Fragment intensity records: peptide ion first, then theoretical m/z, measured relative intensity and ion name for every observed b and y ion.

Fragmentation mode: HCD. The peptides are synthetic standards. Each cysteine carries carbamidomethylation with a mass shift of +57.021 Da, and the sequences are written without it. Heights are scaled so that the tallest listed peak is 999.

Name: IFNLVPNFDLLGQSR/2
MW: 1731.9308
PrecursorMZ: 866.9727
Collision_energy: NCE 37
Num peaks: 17
175.119 40 y1
261.160 180 b2
262.151 20 y2
375.203 689 b3
390.210 10 y3
447.231 50 y4
488.287 90 b4
560.315 40 y5
573.799 10 y10 2+
673.399 260 y6
788.426 30 y7
935.495 30 y8
1049.537 30 y9
1146.590 999 y10
1245.659 100 y11
1358.743 20 y12
1472.786 10 y13

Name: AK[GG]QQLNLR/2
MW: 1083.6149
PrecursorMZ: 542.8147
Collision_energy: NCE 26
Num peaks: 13
175.119 90 y1
288.203 70 y2
314.182 240 b2
386.227 10 y6 2+
402.246 170 y3
507.296 210 y7 2+
515.330 170 y4
570.299 40 b4
643.389 300 y5
683.383 60 b5
771.447 999 y6
797.426 30 b6
910.510 40 b7

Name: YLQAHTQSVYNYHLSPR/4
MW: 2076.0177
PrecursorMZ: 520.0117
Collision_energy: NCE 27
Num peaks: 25
272.172 33 y2
277.155 216 b2
305.177 83 y5 2+
359.204 117 y3
386.709 33 y6 2+
405.213 33 b3
443.730 33 y7 2+
472.288 166 y4
525.262 117 y8 2+
534.599 250 y13 3+
558.278 266 y14 3+
574.796 33 y9 2+
596.293 133 b10 2+
600.964 999 y15 3+
609.347 150 y5
618.312 150 y10 2+
638.659 966 y16 3+
653.315 17 b11 2+
682.341 50 y11 2+
732.865 117 y12 2+
772.410 33 y6
801.395 67 y13 2+
836.913 50 y14 2+
886.453 33 y7
1049.516 33 y8

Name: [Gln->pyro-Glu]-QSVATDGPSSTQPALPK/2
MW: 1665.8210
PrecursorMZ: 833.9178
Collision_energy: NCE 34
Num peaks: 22
147.113 120 y1
199.071 10 b2
244.166 999 y2
298.140 200 b3
357.250 70 y3
369.177 220 b4
428.287 10 y4
470.225 90 b5
513.285 30 y10 2+
525.340 340 y5
541.796 10 y11 2+
585.251 20 b6
642.273 60 b7
653.398 20 y6
754.446 60 y7
826.358 20 b9
841.478 60 y8
928.510 50 y9
1025.563 130 y10
1082.584 130 y11
1197.611 80 y12
1298.659 30 y13

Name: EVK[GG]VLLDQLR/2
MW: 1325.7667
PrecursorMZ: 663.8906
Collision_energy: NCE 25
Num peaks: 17
175.119 120 y1
229.118 40 b2
288.203 50 y2
342.208 140 b5 2+
416.262 150 y3
471.256 290 b3
531.289 440 y4
549.835 719 y8 2+
570.325 140 b4
599.369 50 y9 2+
644.373 490 y5
683.409 80 b5
757.457 999 y6
796.493 60 b6
856.525 819 y7
1098.663 140 y8
1152.662 40 b9

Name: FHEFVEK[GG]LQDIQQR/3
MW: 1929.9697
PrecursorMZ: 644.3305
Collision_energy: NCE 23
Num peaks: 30
175.119 100 y1
285.135 589 b2
303.178 140 y2
394.206 110 y6 2+
414.177 210 b3
431.236 360 y3
450.749 120 y7 2+
516.251 270 b7 2+
544.320 360 y4
561.246 110 b4
571.817 190 y8 2+
572.793 430 b8 2+
636.339 130 y9 2+
636.822 420 b9 2+
659.347 929 y5
660.314 370 b5
685.873 120 y10 2+
694.336 220 b10 2+
750.878 150 b11 2+
759.407 280 y11 2+
787.406 999 y6
789.357 320 b6
814.907 180 b12 2+
823.928 789 y12 2+
878.936 40 b13 2+
892.458 30 y13 2+
900.490 330 y7
1031.495 120 b7
1142.628 30 y8
1144.579 90 b8

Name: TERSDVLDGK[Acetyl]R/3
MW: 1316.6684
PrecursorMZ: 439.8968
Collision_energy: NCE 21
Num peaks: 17
175.119 20 y1
201.627 20 y3 2+
259.140 80 y4 2+
295.132 90 b5 2+
315.682 200 y5 2+
344.667 100 b6 2+
345.224 10 y2
401.209 70 b7 2+
402.246 300 y3
458.722 70 b8 2+
517.273 999 y4
544.296 40 y9 2+
589.258 230 b5
608.818 30 y10 2+
630.357 230 y5
688.326 919 b6
801.410 70 b7

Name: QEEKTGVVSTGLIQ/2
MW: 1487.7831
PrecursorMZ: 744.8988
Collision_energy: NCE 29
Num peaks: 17
147.076 999 y1
258.108 110 b2
260.160 589 y2
373.245 30 y3
387.151 30 b3
531.314 40 y5
558.780 190 b11 2+
615.322 180 b12 2+
616.294 30 b5
618.346 50 y6
671.864 140 b13 2+
673.315 30 b6
772.384 70 b7
871.452 80 b8
1116.553 130 b11
1229.637 240 b12
1342.721 100 b13